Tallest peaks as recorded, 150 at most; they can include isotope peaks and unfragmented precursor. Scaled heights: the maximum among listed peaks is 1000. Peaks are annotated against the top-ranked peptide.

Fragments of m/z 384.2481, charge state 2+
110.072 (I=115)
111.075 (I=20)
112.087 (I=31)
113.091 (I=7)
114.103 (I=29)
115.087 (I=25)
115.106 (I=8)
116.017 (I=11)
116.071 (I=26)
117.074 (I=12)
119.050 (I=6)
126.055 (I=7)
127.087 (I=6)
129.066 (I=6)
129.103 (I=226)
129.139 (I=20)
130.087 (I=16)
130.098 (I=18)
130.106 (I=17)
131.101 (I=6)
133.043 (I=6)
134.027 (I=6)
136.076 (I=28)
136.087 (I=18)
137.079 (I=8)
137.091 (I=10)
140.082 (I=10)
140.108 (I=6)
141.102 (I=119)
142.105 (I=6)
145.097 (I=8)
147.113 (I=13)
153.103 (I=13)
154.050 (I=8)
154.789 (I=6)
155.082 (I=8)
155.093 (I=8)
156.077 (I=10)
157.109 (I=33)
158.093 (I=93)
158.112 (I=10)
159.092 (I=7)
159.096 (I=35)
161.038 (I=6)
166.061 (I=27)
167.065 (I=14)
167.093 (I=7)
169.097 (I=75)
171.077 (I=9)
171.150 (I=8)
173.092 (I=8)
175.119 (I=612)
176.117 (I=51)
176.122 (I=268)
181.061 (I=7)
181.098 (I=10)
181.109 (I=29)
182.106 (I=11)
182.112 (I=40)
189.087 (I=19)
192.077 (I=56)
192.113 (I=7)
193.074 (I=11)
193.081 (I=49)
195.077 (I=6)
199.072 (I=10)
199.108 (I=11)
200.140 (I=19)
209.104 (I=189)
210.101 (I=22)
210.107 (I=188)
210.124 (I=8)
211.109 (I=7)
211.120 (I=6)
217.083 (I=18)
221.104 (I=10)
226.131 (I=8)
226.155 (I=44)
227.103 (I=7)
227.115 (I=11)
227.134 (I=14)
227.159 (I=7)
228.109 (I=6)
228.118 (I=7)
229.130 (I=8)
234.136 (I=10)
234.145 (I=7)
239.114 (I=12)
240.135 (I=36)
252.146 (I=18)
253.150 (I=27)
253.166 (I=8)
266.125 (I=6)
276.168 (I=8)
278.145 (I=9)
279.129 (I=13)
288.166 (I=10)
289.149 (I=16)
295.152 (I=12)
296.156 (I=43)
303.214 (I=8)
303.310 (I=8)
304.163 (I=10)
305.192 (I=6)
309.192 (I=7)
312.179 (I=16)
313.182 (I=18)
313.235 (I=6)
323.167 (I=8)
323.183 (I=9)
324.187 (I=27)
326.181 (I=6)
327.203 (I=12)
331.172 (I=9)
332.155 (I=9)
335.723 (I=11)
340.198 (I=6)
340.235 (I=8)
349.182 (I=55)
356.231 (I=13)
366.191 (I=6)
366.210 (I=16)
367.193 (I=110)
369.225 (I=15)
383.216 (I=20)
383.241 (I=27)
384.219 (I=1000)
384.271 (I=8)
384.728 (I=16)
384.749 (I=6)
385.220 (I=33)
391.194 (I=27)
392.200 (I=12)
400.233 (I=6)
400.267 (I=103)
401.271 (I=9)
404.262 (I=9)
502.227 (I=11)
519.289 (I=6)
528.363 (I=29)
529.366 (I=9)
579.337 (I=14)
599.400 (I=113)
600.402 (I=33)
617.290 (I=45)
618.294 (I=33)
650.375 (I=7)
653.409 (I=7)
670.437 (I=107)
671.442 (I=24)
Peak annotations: 112.087 is imm R-NH3, 113.091 is imm R-NH3 13C, 141.102 is a2, 142.105 is a2 13C, 157.109 is y1-H2O, 158.093 is y1-NH3, 158.112 is y1-H2O 13C, 169.097 is b2, 175.119 is y1, 240.135 is b3, 303.214 is y2, 335.723 is y6²⁺, 400.267 is y3, 401.271 is y3 13C, 528.363 is y4, 529.366 is y4 13C, 599.400 is y5, 600.402 is y5 13C, 653.409 is y6-NH3, 670.437 is y6, 671.442 is y6 13C
Candidate: PAAKPKR, 0.99
Calculated monoisotopic mass: 766.4814 Da; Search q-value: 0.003; Termini: one end was not made by the enzyme; Residues whose order the peaks leave open: none

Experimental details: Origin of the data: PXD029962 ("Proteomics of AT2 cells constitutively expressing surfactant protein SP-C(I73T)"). Sample species: Mus musculus. Conditions of this sample: strain: C57BL/6J; material: isolated lung alveolar type 2 cells; genotype: wild type (WT/CreERT). enzyme=trypsin. Fragmentation was carried out by HCD, with Q Exactive HF as the instrument.